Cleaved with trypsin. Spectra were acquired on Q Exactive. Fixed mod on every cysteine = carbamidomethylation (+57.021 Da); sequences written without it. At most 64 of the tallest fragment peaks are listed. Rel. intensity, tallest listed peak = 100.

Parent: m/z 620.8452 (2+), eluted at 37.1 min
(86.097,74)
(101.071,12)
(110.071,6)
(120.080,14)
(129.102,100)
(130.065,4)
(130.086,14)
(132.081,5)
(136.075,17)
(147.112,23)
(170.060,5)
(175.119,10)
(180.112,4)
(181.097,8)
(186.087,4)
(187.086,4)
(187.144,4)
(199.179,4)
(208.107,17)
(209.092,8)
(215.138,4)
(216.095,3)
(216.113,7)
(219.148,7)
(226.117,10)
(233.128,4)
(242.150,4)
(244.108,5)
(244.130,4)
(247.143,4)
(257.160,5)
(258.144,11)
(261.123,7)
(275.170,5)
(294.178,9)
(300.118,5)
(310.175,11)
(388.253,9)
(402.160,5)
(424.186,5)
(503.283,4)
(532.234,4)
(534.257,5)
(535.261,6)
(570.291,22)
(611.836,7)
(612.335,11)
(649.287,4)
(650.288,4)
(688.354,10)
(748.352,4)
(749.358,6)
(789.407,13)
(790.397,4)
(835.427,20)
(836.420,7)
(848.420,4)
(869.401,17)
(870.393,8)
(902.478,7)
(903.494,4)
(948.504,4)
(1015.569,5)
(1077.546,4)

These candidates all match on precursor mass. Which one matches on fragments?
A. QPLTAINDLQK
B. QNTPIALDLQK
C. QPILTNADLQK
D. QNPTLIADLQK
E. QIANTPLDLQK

The answer is C. The counts of b and y ions that match are 7 for A, 4 for B, 9 for C, 4 for D and 5 for E.

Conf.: confident
What each peak is: 147.112 is y1, 275.170 is y2, 388.253 is y3, 503.283 is y4, 688.354 is y6, 789.407 is y7, 902.478 is y8, 1015.569 is y9, 226.117 is b2, 129.102 is y1-18, 130.086 is y1-17, 257.160 is y2-18, 258.144 is y2-17, 208.107 is b2-18, 209.092 is b2-17, 835.427 is b8-18, 836.420 is b8-17, 948.504 is b9-18, 1077.546 is b10-17, 101.071 is a1, 611.836 is prec-18^2, 612.335 is prec-17^2, 186.087 is internal NA, 187.144 is internal LT-28, 215.138 is internal LT, 216.095 is internal TN, 242.150 is internal LQ, 402.160 is internal TNAD, 86.097 is Imm-L/I
Likely interfering peptide: GSVFVVDSGNTR (2+, m/z 619.31): 175.119 is y1, 244.130 is b3, 534.257 is y5, 649.287 is y6, 748.352 is y7